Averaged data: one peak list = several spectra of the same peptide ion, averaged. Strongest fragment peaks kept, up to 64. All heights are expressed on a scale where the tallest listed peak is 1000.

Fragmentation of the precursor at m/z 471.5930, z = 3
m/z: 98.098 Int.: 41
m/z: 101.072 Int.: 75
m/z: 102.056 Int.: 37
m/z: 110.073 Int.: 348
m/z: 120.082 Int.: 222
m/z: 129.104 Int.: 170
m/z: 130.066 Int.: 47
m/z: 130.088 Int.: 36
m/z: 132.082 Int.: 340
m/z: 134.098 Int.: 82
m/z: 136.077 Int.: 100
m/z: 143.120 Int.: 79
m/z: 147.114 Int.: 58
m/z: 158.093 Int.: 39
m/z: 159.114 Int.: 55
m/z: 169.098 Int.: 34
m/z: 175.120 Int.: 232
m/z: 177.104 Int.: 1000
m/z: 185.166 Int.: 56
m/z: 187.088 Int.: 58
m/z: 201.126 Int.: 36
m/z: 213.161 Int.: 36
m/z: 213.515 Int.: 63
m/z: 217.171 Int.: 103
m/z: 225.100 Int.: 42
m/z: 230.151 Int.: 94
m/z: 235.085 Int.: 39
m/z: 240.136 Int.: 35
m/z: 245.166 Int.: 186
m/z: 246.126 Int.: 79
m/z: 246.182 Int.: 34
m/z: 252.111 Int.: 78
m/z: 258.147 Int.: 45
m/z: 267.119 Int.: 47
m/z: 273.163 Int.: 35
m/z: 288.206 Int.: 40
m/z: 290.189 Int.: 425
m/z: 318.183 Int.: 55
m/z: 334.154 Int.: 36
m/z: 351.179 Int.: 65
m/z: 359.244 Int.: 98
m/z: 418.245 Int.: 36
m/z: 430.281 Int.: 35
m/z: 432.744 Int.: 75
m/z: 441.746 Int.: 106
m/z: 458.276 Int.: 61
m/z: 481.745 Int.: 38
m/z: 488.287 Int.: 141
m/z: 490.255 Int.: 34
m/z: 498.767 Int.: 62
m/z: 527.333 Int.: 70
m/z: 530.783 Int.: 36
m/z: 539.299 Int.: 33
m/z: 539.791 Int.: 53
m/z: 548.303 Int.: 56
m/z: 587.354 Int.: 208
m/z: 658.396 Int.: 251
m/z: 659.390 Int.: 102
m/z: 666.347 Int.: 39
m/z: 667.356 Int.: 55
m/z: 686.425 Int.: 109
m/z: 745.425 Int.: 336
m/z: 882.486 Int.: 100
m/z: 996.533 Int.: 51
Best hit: (cam)-FIVNHSAVEALR (prob. 0.99)
PTMs: carbamidomethylation on the N-terminus
Elemental formula: C63H101N19O18
Monoisotopic mass: 1411.7572 Da
Explained intensity: 65%
Cleavages seen: 10 of 11
Protein: Inorganic triphosphatase (ygiF, P30871)
Organism: Escherichia coli
Residues the ladder does not order: F1-I2
Annotation: imm(E) at 102.056 | imm(H) at 110.073 | imm(F) at 120.082 | y1-NH3 at 158.093 | y1 at 175.120 | a1 at 177.104 | internal IV-CO at 185.166 | internal IV at 213.161 | internal HS at 225.100 | internal SAV-H2O at 240.136 | internal NH at 252.111 | internal SAV at 258.147 | y2 at 288.206 | a2 at 290.189 | b2 at 318.183 | internal VNH at 351.179 | y3 at 359.244 | y8-H2O++ at 432.744 | y8++ at 441.746 | y4 at 488.287 | y9-NH3++ at 490.255 | y9++ at 498.767 | y10-H2O++ at 539.299 | y10-NH3++ at 539.791 | y10++ at 548.303 | y5 at 587.354 | y6 at 658.396 | y6 13C at 659.390 | y7 at 745.425 | y8 at 882.486 | y9 at 996.533

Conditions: The sample analysed here came from Escherichia coli. Tandem mass spectra were obtained by HCD.